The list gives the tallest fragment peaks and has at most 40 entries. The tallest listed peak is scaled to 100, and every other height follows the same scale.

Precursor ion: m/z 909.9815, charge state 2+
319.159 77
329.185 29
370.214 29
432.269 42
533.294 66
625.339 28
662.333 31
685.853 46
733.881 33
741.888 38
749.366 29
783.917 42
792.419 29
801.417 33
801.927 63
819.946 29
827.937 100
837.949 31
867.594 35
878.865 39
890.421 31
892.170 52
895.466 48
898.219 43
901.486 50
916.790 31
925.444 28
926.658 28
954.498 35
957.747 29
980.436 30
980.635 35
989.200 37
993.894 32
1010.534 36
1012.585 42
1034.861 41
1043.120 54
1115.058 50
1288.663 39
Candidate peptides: {"TQVQSVIDKASETLTAQ": "90%"}
Monoisotopic mass: 1817.9371 Da
Precursor mass error: +6.3 ppm
Intensity explained: 31%
Backbone bonds with an ion: 6 of 16
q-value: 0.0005
Source protein: Apolipoprotein A-I (Apoa1, Q00623)
Species: Mus musculus
Neutral mass: 1817.948 Da
Identified fragments:
y3+: 319.159
b3+: 329.185
y5+: 533.294
b6-H2O+: 625.339
y6+: 662.333
b13-NH3++: 685.853
b14-H2O++: 741.888
y7+: 749.366
b15-H2O++: 792.419
b15++: 801.417
b16-H2O++: 827.937

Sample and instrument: Organism of origin: Mus musculus. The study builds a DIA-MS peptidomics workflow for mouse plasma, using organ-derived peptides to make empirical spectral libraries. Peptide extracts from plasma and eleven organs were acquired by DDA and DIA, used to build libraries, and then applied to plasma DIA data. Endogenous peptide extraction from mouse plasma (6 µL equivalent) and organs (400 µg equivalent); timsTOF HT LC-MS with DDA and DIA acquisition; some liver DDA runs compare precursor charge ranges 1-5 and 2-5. Enzyme field: none; sample not digested. Instrument = timsTOF HT.